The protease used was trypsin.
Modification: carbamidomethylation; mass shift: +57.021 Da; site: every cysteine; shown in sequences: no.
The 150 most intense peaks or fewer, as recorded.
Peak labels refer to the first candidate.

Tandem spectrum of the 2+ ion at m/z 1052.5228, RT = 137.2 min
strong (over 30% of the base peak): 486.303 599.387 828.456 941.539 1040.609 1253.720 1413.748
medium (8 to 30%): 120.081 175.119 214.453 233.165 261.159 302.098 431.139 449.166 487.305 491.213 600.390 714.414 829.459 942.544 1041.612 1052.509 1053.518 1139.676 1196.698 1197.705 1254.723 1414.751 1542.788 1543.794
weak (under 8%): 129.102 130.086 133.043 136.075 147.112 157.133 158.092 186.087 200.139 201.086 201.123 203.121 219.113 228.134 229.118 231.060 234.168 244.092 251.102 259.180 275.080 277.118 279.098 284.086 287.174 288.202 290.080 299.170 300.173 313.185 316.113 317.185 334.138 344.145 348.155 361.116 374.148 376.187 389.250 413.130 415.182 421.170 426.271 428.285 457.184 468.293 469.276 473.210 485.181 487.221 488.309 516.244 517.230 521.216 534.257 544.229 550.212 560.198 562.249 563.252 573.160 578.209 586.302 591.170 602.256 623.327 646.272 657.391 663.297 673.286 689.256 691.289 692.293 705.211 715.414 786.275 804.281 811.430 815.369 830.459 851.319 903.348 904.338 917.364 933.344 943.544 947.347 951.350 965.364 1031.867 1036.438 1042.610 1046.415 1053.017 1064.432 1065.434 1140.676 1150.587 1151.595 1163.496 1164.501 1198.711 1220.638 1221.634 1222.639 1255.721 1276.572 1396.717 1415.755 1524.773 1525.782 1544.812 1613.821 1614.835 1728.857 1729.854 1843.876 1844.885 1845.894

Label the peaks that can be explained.
imm. F	120.081
imm. C(cam)	133.043
y(1)-NH3	158.092
y(1)	175.119
int(IN-CO)	200.139
int(AE)	201.086
int(ID-CO)	201.123
int(IN)	228.134
int(ID)	229.118
int(DD)	231.060
a(2)	233.165
a(2) isotope	234.168
b(2)	261.159
int(CGG)	275.080
y(2)	288.202
int(EC)	290.080
int(DDA)	302.098
int(GGVV)	313.185
int(DAE)	316.113
int(IDD)	344.145
int(AEC)	361.116
int(CGGV)	374.148
b(3)	376.187
y(3)	389.250
int(IDDA)	415.182
int(VVIN)	426.271
int(DDAE)	431.139
y(4)-H2O	468.293
y(4)-NH3	469.276
y(4)	486.303
y(4) isotope	487.305
y(4) 2nd isotope	488.309
b(4)	491.213
a(5)	534.257
b(5)	562.249
b(5) isotope	563.252
y(5)	599.387
y(5) isotope	600.390
a(6)	663.297
b(6)-H2O	673.286
b(6)	691.289
b(6) isotope	692.293
y(6)	714.414
y(6) isotope	715.414
y(7)-NH3	811.430
y(7)	828.456
y(7) isotope	829.459
y(7) 2nd isotope	830.459
b(7)	851.319
y(8)	941.539
y(8) isotope	942.544
y(8) 2nd isotope	943.544
b(9)-H2O	947.347
b(9)	965.364
a(10)	1036.438
y(9)	1040.609
y(9) isotope	1041.612
y(9) 2nd isotope	1042.610
b(10)-H2O	1046.415
b(10)	1064.432
b(10) isotope	1065.434
y(10)	1139.676
y(10) isotope	1140.676
b(11)	1163.496
b(11) isotope	1164.501
y(11)	1196.698
y(11) isotope	1197.705
y(11) 2nd isotope	1198.711
y(12)	1253.720
y(12) isotope	1254.723
y(12) 2nd isotope	1255.721
y(13)-NH3	1396.717
y(13)	1413.748
y(13) isotope	1414.751
y(13) 2nd isotope	1415.755
y(14)-H2O	1524.773
y(14)-H2O isotope	1525.782
y(14)	1542.788
y(14) isotope	1543.794
y(15)	1613.821
y(15) isotope	1614.835
y(16)	1728.857
y(17)	1843.876
y(17) isotope	1844.885
y(17) 2nd isotope	1845.894

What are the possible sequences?
FIDDAECGGVVINDIPTLR (confidence 99%)